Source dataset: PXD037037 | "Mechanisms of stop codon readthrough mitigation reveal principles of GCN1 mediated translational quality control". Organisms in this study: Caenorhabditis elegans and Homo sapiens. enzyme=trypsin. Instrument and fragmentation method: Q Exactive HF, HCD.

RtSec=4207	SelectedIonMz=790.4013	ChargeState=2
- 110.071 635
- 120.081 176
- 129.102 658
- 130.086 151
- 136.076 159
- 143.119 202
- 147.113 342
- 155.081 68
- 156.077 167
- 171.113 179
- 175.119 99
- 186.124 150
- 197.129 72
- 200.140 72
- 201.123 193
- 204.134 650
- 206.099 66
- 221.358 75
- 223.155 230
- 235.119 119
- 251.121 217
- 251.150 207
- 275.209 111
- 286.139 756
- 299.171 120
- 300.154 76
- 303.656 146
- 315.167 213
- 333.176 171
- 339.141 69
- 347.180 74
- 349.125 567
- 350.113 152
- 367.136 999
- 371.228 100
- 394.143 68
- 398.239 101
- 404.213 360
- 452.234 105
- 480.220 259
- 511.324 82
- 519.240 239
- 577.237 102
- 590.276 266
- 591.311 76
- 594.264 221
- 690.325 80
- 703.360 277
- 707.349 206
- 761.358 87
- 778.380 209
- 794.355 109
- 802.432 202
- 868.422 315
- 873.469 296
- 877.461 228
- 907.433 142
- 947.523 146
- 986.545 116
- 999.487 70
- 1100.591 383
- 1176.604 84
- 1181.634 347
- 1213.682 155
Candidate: NDHINLAVLADAEGK, probability 99%
PTMs: none
Chemical formula: C67H110N20O24
Explained intensity: 70%
Backbone bonds with an ion: 12 of 14
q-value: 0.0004
Protein: Uncharacterized protein KIAA2013 (KIAA2013, Q8IYS2)
Location: 490-504
Protein's organism: Homo sapiens
Order not fixed by the main ion series: N1-H3
Fragment annotation: 110.071 imm H; 129.102 y1-H2O; 130.086 y1-NH3; 143.119 AV-CO internal; 147.113 y1; 171.113 AV internal; 186.124 y2-H2O; 204.134 y2; 223.155 HI-CO internal; 251.150 HI internal; 299.171 NLA internal; 300.154 LAD internal; 315.167 y3-H2O; 333.176 y3; 339.141 a3; 349.125 b3-H2O; 350.113 b3-NH3; 367.136 b3; 398.239 NLAV internal; 404.213 y4; 480.220 b4; 519.240 y5; 577.237 b5-NH3; 590.276 y6; 594.264 b5; 690.325 b6-NH3; 703.360 y7; 707.349 b6; 761.358 b7-NH3; 778.380 b7; 802.432 y8; 873.469 y9; 877.461 b8; 986.545 y10; 1100.591 y11; 1176.604 b11; 1213.682 y12